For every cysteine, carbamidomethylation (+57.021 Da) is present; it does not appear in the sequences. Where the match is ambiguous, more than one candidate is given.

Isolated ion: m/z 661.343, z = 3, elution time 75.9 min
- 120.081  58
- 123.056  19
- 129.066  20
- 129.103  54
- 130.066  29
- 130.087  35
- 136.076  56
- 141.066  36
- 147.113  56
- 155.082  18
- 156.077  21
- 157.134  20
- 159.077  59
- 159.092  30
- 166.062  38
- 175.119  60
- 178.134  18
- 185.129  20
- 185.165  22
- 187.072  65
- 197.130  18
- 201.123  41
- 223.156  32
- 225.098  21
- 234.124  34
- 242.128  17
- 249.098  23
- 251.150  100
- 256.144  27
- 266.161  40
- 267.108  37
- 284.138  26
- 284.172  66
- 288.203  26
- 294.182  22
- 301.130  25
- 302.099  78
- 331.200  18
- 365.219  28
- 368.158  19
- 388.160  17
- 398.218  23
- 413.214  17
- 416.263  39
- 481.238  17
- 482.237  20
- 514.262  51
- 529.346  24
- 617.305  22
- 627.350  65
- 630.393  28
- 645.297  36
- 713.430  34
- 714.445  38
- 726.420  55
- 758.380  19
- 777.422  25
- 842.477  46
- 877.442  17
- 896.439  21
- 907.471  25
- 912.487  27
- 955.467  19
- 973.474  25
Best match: TGVSHYIGTGPWVLTEHK
Chance of being right: 0.99
Monoisotopic mass: 1981.0058 Da
Share of listed intensity explained: 39%
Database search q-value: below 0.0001
Measured neutral mass: 1981.007 Da
Stretches of unproven order: T1-G2, V3-H5, G8-G10
Interpreted peaks: 147.113 is y1, 284.172 is y2, 413.214 is y3, 514.262 is y4, 627.350 is y5, 726.420 is y6, 912.487 is y7, 159.077 is b2, 482.237 is b5, 645.297 is b6, 758.380 is b7, 973.474 is b10, 129.103 is y1-H2O, 130.087 is y1-NH3, 266.161 is y2-H2O, 141.066 is b2-H2O, 955.467 is b10-H2O, 617.305 is a6, 368.158 is internal TEH, 388.160 is internal SHY, 481.238 is internal LTEH, 136.076 is immonium Y, 159.092 is immonium W
Further peaks fit a co-eluting peptide: GEDLEM[+15.9949]TIQLR/2 at m/z 660.83, with 175.119 is y1, 187.072 is b2, 288.203 is y2, 302.099 is b3, 416.263 is y3, 529.346 is y4, 630.393 is y5

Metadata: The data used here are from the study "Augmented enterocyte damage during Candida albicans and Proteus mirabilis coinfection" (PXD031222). The study's record names Candida albicans and Proteus mirabilis HI4320. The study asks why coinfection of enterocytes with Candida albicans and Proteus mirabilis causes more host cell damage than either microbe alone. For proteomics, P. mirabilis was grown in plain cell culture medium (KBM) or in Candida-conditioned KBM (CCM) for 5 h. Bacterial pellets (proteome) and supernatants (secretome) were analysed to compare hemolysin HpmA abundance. Digestion: trypsin. MS used: Q Exactive HF.